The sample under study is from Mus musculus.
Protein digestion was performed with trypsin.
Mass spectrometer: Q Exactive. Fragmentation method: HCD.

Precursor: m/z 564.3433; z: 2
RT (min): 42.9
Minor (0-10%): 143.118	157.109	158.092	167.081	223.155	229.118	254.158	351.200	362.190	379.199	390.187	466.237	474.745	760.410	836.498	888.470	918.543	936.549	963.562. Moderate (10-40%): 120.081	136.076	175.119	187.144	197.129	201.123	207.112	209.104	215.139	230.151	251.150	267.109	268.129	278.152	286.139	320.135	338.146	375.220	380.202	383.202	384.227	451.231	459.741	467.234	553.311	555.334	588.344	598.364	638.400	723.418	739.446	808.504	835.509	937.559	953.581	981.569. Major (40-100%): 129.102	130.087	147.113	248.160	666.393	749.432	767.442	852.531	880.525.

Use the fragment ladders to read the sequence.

A precursor at m/z 564.3433 with charge 2+ means a neutral mass of 1126.672 Da.

b series from the N-terminal end, starting value H+ (1.007):
b2 254.158: +253.151 = a mass that would fit P + R
b3 383.202: +129.044 = E
b5 553.311: +170.109 = a mass that would fit A + V, or G + L/I
b6 666.393: +113.082 = L/I
b7 767.442: +101.049 = T
b8 880.525: +113.083 = L/I
b9 981.569: +101.044 = T
Delta mass, final b ion to full peptide (MH+ minus water): 128.10 = K

Result: <253.151>E<170.109>LTLTK, incomplete where a mass is shown. Mass does not tell L from I, so L stands for either.

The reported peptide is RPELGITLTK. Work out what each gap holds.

RP accounts for the 253.151 gap (calc. 253.154).
LG accounts for the 170.109 gap (calc. 170.106).
Whole peptide: calculated 1126.671 Da, measured 1126.672.

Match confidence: very strong, 99%
Annotated peaks: 147.113: y1, 248.160: y2, 254.158: b2, 383.202: b3, 553.311: b5, 666.393: b6, 767.442: b7, 384.227: b7 2+, 880.525: b8, 981.569: b9, 129.102: y1-H2O, 130.087: y1-NH3, 230.151: y2-H2O, 749.432: b7-H2O, 375.220: b7-H2O 2+, 963.562: b9-H2O, 638.400: a6, 739.446: a7, 852.531: a8, 953.581: a9, 555.334: p-H2O 2+, 187.144: int. IT-CO, 197.129: int. IT-H2O, 215.139: int. IT